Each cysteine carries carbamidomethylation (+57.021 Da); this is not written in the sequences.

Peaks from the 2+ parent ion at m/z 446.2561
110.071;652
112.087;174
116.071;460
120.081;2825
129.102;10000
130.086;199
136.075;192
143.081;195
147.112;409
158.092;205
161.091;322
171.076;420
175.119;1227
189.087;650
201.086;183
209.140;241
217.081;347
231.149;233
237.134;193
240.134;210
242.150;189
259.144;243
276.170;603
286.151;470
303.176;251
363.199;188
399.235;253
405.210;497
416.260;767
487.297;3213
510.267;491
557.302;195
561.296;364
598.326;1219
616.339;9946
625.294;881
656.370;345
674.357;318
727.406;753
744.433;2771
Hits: {"FKEALQR": 0.99}
Mods: none
Chemical formula: C40H66N12O11
Theoretical neutral mass: 890.4974 Da
Error: +0.3 ppm
Cleavages seen: 6 of 6
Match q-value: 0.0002
Protein match: Protein SLFN14 (SLFN14, P0C7P3)
Location: 386-392
Taxon: Homo sapiens
Stretches of unproven order: none
What each peak is:
110.071;652 = ?
112.087;174 = immonium R-NH3
116.071;460 = ?
120.081;2825 = immonium F
129.102;10000 = ?
130.086;199 = ?
136.075;192 = ?
143.081;195 = ?
147.112;409 = ?
158.092;205 = y1-NH3
161.091;322 = ?
171.076;420 = ?
175.119;1227 = y1
189.087;650 = ?
201.086;183 = int EA
209.140;241 = ?
217.081;347 = ?
231.149;233 = ?
237.134;193 = ?
240.134;210 = ?
242.150;189 = int LQ
259.144;243 = b2-NH3
276.170;603 = b2
286.151;470 = y2-NH3
303.176;251 = y2
363.199;188 = ?
399.235;253 = y3-NH3
405.210;497 = b3
416.260;767 = y3
487.297;3213 = y4
510.267;491 = ?
557.302;195 = ?
561.296;364 = ?
598.326;1219 = y5-H2O
616.339;9946 = y5
625.294;881 = ?
656.370;345 = ?
674.357;318 = ?
727.406;753 = y6-NH3
744.433;2771 = y6

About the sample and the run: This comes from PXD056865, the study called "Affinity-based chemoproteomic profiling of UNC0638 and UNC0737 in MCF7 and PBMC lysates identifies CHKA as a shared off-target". Sample: Homo sapiens. Experimental condition: strain: peripheral blood mononuclear cells; material: whole cell lysate; extract: affinity pull-down on immobilised UNC0965 (biotinylated UNC0638). enzyme=trypsin. The spectra were recorded on Q Exactive. Fragment m/z values are singly charged equivalents where a charge could be assigned, and as recorded otherwise.